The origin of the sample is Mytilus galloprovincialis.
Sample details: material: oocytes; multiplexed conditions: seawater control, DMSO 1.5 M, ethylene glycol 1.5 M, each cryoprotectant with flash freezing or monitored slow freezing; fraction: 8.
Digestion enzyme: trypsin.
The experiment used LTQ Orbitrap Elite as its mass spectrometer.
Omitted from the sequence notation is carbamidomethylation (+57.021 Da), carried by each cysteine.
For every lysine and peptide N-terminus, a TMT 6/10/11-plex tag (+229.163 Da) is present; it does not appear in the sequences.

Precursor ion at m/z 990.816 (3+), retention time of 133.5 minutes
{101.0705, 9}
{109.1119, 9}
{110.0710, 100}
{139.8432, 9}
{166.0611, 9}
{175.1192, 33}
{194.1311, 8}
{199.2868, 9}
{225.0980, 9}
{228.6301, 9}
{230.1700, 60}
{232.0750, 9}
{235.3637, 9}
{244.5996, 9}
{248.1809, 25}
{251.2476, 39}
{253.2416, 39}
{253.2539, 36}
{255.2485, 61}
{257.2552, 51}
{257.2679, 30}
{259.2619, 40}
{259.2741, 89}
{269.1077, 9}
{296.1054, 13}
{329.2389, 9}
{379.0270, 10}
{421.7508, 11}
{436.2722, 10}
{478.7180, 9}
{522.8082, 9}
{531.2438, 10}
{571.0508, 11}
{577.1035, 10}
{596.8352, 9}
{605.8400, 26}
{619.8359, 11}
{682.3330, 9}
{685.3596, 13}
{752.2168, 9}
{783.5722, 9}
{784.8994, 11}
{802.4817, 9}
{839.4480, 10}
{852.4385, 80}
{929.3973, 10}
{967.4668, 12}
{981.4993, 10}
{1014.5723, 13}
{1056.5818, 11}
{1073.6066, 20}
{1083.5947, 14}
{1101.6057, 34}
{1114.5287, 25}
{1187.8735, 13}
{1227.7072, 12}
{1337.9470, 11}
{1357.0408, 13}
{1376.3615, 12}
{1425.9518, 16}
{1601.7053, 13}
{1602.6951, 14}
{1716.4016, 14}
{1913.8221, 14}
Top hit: VLREDTASHMETEQFDGIACYLR
Confidence in the match: 99%
Chemical formula: C124[13C]4H201N34[15N]O42S2
Theoretical neutral mass: 2969.4214 Da
Matched intensity: 37%
Protein: Uncharacterized protein (MGAL_10B055462, A0A8B6GZE3)
Taxon: Mytilus galloprovincialis
Measured neutral mass: 2969.426 Da
Ion assignments: 110.0710 (imm H), 852.4385 (y7), 230.1700 (cleaved tag), 1101.6057 (b8), 175.1192 (y1), 1114.5287 (y9), 1073.6066 (a8), 1602.6951 (y13+i), 1083.5947 (b8-18), 685.3596 (b10^2), 1014.5723 (b7), 1601.7053 (y13), 967.4668 (y8), 421.7508 (b5^2), 619.8359 (b9^2), 329.2389 (b1), 682.3330 (y5), 101.0705 (imm Q)